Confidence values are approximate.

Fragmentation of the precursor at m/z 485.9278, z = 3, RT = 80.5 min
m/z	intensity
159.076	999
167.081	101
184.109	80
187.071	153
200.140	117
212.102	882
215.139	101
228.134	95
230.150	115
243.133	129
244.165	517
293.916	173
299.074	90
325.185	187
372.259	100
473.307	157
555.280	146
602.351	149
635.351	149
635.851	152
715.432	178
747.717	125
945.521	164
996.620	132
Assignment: DAPNITELETKPK, probability 50%; DAPNLTELETKPK, probability 50%
Measured neutral mass: 1454.762 Da
Ion assignments under the best match: a2 at 159.076, internal PN-CO at 184.109, b2 at 187.071, internal NI-CO at 200.140, internal PN at 212.102, internal IT at 215.139, internal NI at 228.134, internal TK at 230.150, internal EL at 243.133, y2 at 244.165, internal PNI at 325.185, y3 at 372.259, y4 at 473.307, y5 at 602.351, y11²⁺ at 635.351, y11²⁺ isotope at 635.851, y6 at 715.432, y8 at 945.521

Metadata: The sample was digested using trypsin. Mass spectrometer used: Q Exactive.